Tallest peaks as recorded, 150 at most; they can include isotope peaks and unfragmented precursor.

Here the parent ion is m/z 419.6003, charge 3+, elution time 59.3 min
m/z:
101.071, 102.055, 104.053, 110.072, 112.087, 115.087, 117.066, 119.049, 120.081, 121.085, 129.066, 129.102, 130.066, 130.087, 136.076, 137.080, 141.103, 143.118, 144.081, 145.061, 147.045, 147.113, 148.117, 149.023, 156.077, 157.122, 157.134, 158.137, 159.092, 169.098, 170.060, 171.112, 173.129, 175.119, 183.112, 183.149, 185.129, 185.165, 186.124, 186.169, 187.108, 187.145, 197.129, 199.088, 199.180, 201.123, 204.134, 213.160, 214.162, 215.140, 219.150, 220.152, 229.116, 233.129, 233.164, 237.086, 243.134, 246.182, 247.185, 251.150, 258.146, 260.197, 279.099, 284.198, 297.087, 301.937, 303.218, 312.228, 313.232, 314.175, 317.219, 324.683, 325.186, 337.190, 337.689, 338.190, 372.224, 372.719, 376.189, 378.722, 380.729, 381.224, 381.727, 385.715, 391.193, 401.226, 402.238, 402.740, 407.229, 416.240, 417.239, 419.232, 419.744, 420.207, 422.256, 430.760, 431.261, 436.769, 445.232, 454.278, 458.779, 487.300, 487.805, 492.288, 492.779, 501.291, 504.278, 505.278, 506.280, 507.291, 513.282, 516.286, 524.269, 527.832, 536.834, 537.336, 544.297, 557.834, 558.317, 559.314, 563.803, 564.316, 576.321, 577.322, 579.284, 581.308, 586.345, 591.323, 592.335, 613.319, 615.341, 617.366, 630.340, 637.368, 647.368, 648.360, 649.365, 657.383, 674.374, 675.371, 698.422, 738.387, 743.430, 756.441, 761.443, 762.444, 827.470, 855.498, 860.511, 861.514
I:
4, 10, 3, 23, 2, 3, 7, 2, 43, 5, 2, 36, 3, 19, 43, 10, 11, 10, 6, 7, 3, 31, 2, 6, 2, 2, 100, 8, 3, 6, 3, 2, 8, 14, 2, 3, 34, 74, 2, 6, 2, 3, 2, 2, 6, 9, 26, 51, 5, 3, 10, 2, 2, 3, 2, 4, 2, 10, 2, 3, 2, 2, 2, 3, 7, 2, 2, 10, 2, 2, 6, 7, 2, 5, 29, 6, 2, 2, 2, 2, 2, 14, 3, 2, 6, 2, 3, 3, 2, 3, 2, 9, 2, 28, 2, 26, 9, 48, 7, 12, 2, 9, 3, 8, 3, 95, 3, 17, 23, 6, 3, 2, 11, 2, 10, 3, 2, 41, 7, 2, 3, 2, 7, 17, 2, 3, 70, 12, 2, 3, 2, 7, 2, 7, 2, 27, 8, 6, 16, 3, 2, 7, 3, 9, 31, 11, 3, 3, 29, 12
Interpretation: AIVIVLGHHLGK [99%]
Formula: C59H101N17O13
Monoisotopic mass: 1255.7765 Da
Error: +2.1 ppm
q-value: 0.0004
Measured neutral mass: 1255.779 Da
Specificity: one end was not made by the enzyme
Residues the ladder does not order: A1-I2, G7-H8
Fragment matches:
110.07 imm H
129.10 y1-H2O
130.09 y1-NH3
147.11 y1
148.12 y1+i
157.13 a2
158.14 a2+i
185.13 b2
186.12 y2-H2O
187.11 y2-NH3
204.13 y2
284.20 b3
312.23 internal VIV
313.23 internal VIV+i
317.22 y3
324.68 y6²⁺
325.19 y6²⁺+i
381.22 y7²⁺
381.73 y7²⁺+i
430.76 y8²⁺
431.26 y8²⁺+i
445.23 internal LGHH
454.28 y4
487.30 y9²⁺
487.81 y9²⁺+i
536.83 y10²⁺
537.34 y10²⁺+i
648.36 y6
649.37 y6+i
761.44 y7
762.44 y7+i
860.51 y8
861.51 y8+i

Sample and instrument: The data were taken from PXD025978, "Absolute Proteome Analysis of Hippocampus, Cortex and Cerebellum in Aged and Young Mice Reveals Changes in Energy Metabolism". The sample material stems from Mus musculus. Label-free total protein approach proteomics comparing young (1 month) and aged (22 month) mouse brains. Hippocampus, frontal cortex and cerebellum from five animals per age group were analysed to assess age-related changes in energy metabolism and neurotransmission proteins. Digestion was done with trypsin. How were the spectra acquired? On Q Exactive HF, using HCD.